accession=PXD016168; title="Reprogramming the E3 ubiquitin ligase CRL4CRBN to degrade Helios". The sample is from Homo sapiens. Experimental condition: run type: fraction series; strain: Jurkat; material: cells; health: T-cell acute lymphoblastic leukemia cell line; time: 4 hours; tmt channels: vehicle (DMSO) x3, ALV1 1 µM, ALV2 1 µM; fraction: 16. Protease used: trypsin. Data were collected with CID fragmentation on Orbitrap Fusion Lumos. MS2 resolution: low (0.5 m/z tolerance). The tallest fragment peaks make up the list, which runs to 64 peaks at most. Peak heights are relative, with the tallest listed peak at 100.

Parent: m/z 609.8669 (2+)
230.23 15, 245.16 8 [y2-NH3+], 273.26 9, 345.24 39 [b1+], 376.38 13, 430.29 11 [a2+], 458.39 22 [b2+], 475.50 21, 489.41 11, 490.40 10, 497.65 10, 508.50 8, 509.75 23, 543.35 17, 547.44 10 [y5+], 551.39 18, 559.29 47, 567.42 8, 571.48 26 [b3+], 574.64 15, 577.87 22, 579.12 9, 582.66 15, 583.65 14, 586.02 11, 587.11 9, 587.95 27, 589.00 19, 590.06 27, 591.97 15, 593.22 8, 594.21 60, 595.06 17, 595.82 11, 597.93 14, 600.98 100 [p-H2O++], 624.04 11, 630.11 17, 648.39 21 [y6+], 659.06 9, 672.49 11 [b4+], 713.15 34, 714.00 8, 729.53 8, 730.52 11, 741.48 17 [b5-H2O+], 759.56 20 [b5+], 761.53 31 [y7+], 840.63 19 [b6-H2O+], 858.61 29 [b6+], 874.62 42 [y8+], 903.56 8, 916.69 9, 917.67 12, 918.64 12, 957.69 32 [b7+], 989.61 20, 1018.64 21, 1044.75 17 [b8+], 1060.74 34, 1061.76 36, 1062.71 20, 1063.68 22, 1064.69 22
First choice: [TMT6plex]-DILTSVVSR [0.99]
Calculated mass: 1217.7182 Da | Explained intensity: 36% | Bonds covered: 8 of 8 | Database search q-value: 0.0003 | From protein: Transcriptional adapter 1 (TADA1, Q96BN2) | Position in protein: 185-193 | Order not shown by the fragments: none